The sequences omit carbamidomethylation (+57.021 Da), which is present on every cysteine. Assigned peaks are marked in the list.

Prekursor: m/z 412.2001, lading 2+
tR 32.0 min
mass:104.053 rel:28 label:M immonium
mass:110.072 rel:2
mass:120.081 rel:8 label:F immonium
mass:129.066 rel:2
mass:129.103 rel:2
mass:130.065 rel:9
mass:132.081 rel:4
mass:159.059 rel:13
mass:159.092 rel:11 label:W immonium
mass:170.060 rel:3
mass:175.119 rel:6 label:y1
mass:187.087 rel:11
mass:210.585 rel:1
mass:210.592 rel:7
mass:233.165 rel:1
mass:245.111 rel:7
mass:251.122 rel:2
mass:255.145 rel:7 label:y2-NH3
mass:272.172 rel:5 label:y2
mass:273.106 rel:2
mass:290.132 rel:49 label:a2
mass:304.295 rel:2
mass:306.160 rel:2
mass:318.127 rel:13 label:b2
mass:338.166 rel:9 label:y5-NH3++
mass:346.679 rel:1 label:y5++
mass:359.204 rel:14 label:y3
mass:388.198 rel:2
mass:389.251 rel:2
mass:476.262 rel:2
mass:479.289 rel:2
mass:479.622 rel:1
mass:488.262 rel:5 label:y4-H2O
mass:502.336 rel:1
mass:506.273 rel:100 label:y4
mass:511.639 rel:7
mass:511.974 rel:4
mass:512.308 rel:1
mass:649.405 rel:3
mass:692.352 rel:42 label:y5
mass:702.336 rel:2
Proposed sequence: MWFSPR
Reliability: 0.99
Competing matches: -
PTMs: none
Theoretical neutral mass: 822.3847 Da
Intensity explained: 76%
From protein: BRCA1-associated RING domain protein 1 (BARD1, Q99728)
Residues: 145-150
Measured neutral mass: 822.386 Da
Stretches of unproven order: none

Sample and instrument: Taxon: Homo sapiens. Sample conditions: strain: U2OS; material: cells; method: Q Exactive HF; fraction: F6. Protease used: trypsin. Fragmentation: HCD.